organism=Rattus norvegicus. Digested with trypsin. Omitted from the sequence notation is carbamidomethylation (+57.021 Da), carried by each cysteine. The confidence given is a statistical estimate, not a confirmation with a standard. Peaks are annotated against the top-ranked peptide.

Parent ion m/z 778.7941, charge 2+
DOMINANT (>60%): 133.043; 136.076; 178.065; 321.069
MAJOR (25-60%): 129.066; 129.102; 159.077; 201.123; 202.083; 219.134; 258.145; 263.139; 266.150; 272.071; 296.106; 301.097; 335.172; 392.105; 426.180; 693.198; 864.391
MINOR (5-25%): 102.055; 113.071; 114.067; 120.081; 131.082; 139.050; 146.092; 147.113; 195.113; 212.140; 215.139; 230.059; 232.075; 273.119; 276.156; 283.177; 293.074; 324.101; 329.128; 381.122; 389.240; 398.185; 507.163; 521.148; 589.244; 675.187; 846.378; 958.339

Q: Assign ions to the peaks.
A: {"y2": 219.134, "y3": 276.156, "y8": 864.391, "b2": 321.069, "b3": 392.105, "b4": 521.148, "b6": 693.198, "b9": 958.339, "y2-H2O": 201.123, "y3-H2O": 258.145, "y8-H2O": 846.378, "b6-H2O": 675.187, "a1": 133.043, "a2": 293.074, "internal-GT-CO": 131.082, "internal-GT": 159.077, "internal-PP": 195.113, "internal-CA": 232.075, "internal-PPA": 266.150, "internal-CY-CO": 296.106, "internal-CY": 324.101, "internal-PAC": 329.128, "internal-CYG": 381.122, "internal-PPAC": 426.180, "internal-PPACY": 589.244, "immonium E": 102.055, "immonium Y": 136.076}

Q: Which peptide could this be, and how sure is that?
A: CCAEGDPPACYGTV
Posterior probability: 99%

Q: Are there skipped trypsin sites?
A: The peptide contains none.

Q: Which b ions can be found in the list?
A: b2, b3, b4, b6 and b9.

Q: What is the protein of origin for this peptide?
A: Albumin (Alb, P02770), residues 384 to 397.

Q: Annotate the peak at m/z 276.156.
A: m/z 276.156 corresponds to y3, i.e. the last 3 residues (GTV), charge 1+.